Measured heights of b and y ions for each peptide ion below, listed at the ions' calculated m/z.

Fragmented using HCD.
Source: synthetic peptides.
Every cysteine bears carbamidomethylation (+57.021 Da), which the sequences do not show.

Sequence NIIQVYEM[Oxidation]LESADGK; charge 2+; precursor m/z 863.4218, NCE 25
204.134 ... 12.0% <y2>
228.134 ... 94.0% <b2>
319.161 ... 11.0% <y3>
341.218 ... 62.0% <b3>
390.198 ... 8.0% <y4>
469.277 ... 29.0% <b4>
477.230 ... 25.0% <y5>
568.345 ... 35.0% <b5>
606.273 ... 11.0% <y6>
629.287 ... 1.0% <y11 2+>
693.316 ... 11.0% <y12 2+>
719.357 ... 10.0% <y7>
731.409 ... 6.0% <b6>
749.858 ... 35.0% <y13 2+>
860.451 ... 4.0% <b7>
866.392 ... 13.0% <y8>
995.435 ... 28.0% <y9>
1007.487 ... 5.0% <b8>
1120.571 ... 5.0% <b9>
1158.498 ... 100.0% <y10>
1249.613 ... 4.0% <b10>
1257.567 ... 67.0% <y11>
1336.645 ... 1.0% <b11>
1385.625 ... 69.0% <y12>
1498.709 ... 35.0% <y13>

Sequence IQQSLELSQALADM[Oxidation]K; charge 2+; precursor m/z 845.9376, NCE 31
147.113 ... 5.0% <y1>
242.150 ... 100.0% <b2>
294.148 ... 53.0% <y2>
370.208 ... 23.0% <b3>
409.175 ... 34.0% <y3>
440.216 ... 12.0% <y8 2+>
457.241 ... 14.0% <b4>
480.212 ... 48.0% <y4>
570.325 ... 5.0% <b5>
593.296 ... 29.0% <y5>
664.333 ... 36.0% <y6>
699.367 ... 5.0% <b6>
725.366 ... 4.0% <y13 2+>
792.392 ... 13.0% <y7>
879.424 ... 65.0% <y8>
992.508 ... 47.0% <y9>
1098.579 ... 4.0% <b10>
1121.551 ... 42.0% <y10>
1234.635 ... 22.0% <y11>
1321.667 ... 36.0% <y12>
1449.725 ... 25.0% <y13>

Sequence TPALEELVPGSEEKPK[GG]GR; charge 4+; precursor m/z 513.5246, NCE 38
175.119 ... 4.0% <y1>
199.108 ... 7.0% <b2>
232.140 ... 7.0% <y2>
270.145 ... 16.0% <b3>
286.169 ... 12.0% <y4 2+>
350.217 ... 7.0% <y5 2+>
383.229 ... 12.0% <b4>
400.211 ... 32.0% <y10 3+>
414.738 ... 3.0% <y6 2+>
474.278 ... 6.0% <y3>
479.259 ... 3.0% <y7 2+>
512.271 ... 17.0% <b5>
522.775 ... 16.0% <y8 2+>
551.286 ... 46.0% <y9 2+>
571.331 ... 100.0% <y4>
599.812 ... 98.0% <y10 2+>
641.314 ... 48.0% <b6>
699.426 ... 28.0% <y5>
754.398 ... 23.0% <b7>
828.469 ... 17.0% <y6>
957.511 ... 5.0% <y7>
1044.543 ... 7.0% <y8>
1101.565 ... 14.0% <y9>

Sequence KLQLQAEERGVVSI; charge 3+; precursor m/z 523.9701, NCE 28
132.102 ... 37.0% <y1>
219.134 ... 58.0% <y2>
242.186 ... 2.0% <b2>
306.197 ... 2.0% <b5 2+>
318.202 ... 2.0% <y3>
370.245 ... 3.0% <b3>
483.329 ... 4.0% <b4>
548.809 ... 3.0% <b9 2+>
577.320 ... 9.0% <b10 2+>
611.388 ... 2.0% <b5>
626.854 ... 66.0% <b11 2+>
676.388 ... 100.0% <b12 2+>
682.425 ... 2.0% <b6>
719.904 ... 68.0% <b13 2+>
759.436 ... 2.0% <y7>
811.467 ... 2.0% <b7>
888.479 ... 1.0% <y8>
959.516 ... 2.0% <y9>

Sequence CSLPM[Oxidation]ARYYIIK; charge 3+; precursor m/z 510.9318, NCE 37
147.113 ... 100.0% <y1>
248.070 ... 44.0% <b2>
260.197 ... 59.0% <y2>
361.154 ... 13.0% <b3>
373.281 ... 4.0% <y3>
416.694 ... 5.0% <b7 2+>
458.207 ... 2.0% <b4>
463.777 ... 2.0% <y7 2+>
498.225 ... 6.0% <b8 2+>
536.344 ... 3.0% <y4>
537.294 ... 6.0% <y8 2+>
585.821 ... 58.0% <y9 2+>
636.299 ... 2.0% <b10 2+>
642.363 ... 7.0% <y10 2+>
685.879 ... 3.0% <y11 2+>
699.408 ... 2.0% <y5>
926.546 ... 7.0% <y7>
995.444 ... 2.0% <b8>
1073.581 ... 7.0% <y8>
1158.507 ... 6.0% <b9>
1170.634 ... 6.0% <y9>

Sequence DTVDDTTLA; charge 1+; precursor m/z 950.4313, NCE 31
203.139 ... 20.7% <y2>
217.082 ... 93.1% <b2>
316.150 ... 46.0% <b3>
431.177 ... 100.0% <b4>
546.204 ... 58.6% <b5>
647.252 ... 48.3% <b6>

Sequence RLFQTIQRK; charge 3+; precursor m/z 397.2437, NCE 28
147.113 ... 7.0% <y1>
209.134 ... 2.0% <b3 2+>
216.140 ... 2.0% <y3 2+>
270.192 ... 32.0% <b2>
272.682 ... 7.0% <y4 2+>
273.163 ... 8.0% <b4 2+>
303.214 ... 6.0% <y2>
323.206 ... 6.0% <y5 2+>
323.687 ... 2.0% <b5 2+>
417.261 ... 67.0% <b3>
431.272 ... 100.0% <y3>
517.311 ... 16.0% <y8 2+>
522.309 ... 5.0% <b8 2+>
544.357 ... 50.0% <y4>
545.319 ... 42.0% <b4>
645.404 ... 51.0% <y5>
646.367 ... 35.0% <b5>
759.451 ... 2.0% <b6>
773.463 ... 4.0% <y6>
920.531 ... 1.0% <y7>

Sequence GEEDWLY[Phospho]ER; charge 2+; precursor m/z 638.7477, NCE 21
175.119 ... 10.0% <y1>
187.071 ... 46.0% <b2>
304.162 ... 15.0% <y2>
316.114 ... 18.0% <b3>
423.681 ... 3.0% <y5 2+>
431.141 ... 32.0% <b4>
545.716 ... 47.0% <y7 2+>
547.191 ... 90.0% <y3>
610.237 ... 19.0% <y8 2+>
617.220 ... 35.0% <b5>
660.275 ... 100.0% <y4>
730.304 ... 28.0% <b6>
846.355 ... 59.0% <y5>
961.382 ... 49.0% <y6>
973.334 ... 3.0% <b7>
1090.424 ... 24.0% <y7>

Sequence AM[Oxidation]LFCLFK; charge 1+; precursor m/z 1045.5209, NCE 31
219.080 ... 29.0% <b2>
294.181 ... 19.0% <y2>
332.164 ... 51.0% <b3>
407.265 ... 29.0% <y3>
479.232 ... 24.0% <b4>
567.296 ... 100.0% <y4>
639.263 ... 29.0% <b5>
714.364 ... 44.0% <y5>
752.347 ... 40.0% <b6>
827.448 ... 41.0% <y6>
899.415 ... 19.0% <b7>